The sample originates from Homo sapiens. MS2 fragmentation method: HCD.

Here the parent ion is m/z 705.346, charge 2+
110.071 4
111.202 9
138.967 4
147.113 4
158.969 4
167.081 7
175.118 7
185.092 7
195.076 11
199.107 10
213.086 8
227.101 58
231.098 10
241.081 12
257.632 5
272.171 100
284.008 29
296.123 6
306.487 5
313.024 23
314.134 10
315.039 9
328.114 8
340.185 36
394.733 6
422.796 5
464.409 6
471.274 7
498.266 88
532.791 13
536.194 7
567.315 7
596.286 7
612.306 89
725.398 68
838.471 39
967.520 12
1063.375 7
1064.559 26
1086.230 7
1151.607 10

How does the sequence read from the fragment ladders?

Precursor: m/z 705.346; charge: 2+; neutral mass: 1408.677 Da.

y ions read from the C-terminal end; the starting point is water plus a proton (19.018):
y1 175.118: +156.100 = R
y2 272.171: +97.053 = P
y4 498.266: +226.095 = maybe E + P; order not shown
y5 612.306: +114.040 = N
y6 725.398: +113.092 = L/I
y7 838.471: +113.073 = L/I
y8 967.520: +129.049 = E
y9 1064.559: +97.039 = P
y10 1151.607: +87.048 = S
Step from the final y ion to the whole peptide (MH+): 258.08 = tentatively E + E

Together the steps give [258.08 Da]SPELLN[226.095 Da]PR, with each open stretch written as its mass. Leu and Ile weigh the same, so both are written L.

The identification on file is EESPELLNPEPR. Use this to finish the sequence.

EE accounts for the 258.08 gap (calc. 258.085).
PE accounts for the 226.095 gap (calc. 226.095).
The whole peptide comes to 1408.683 Da, against 1408.677 measured.

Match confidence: 99%
Assigned peaks:
internal SP-H2O 167.081
y1 175.118
internal SP 185.092
internal PE-CO 199.107
internal PE 227.101
a2 231.098
b2-H2O 241.081
y2 272.171
internal ESP-H2O 296.123
internal ESP 314.134
b3-H2O 328.114
internal PEL 340.185
y4 498.266
y9++ 532.791
internal PELLN 567.315
y5 612.306
y6 725.398
y7 838.471
y8 967.520
y9 1064.559
y10 1151.607